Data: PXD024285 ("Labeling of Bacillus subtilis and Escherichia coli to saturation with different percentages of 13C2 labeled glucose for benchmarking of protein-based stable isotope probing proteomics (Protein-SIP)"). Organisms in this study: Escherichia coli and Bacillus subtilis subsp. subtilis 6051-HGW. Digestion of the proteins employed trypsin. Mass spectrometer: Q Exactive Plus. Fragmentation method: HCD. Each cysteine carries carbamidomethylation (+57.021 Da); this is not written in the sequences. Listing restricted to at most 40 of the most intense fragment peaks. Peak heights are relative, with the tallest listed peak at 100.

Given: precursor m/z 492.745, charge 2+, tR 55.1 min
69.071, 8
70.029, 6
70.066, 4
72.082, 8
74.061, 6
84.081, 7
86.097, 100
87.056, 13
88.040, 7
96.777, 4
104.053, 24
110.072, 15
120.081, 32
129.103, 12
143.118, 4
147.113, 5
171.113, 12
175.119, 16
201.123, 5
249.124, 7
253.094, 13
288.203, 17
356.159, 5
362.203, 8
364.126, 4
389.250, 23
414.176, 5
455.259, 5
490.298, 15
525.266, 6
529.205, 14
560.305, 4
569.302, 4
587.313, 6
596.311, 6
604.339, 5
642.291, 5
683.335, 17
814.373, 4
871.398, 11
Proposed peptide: IGMSAYGASK
Assignment confidence: almost certain
Other possibilities: none
Bond coverage: 6 of 9 | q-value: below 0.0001 | From protein: 2,3-dihydro-2,3-dihydroxybenzoate dehydrogenase (entA, P15047) | Residues: 139-148 | Precursor neutral mass: 983.475 Da
Peak identities:
- 84.081: immonium K-NH3
- 86.097: immonium L/I
- 104.053: immonium M
- 129.103: y1-H2O
- 143.118: a2
- 147.113: y1
- 171.113: b2
- 362.203: y4
- 525.266: y5
- 683.335: y7
- 814.373: y8
- 871.398: y9
Likely co-fragmented peptide: FEHDINDNTTIR (3+), giving y1 175.119, y2 288.203, y3 389.250, b3 414.176, y4 490.298, b4 529.205, y5 604.339, b5 642.291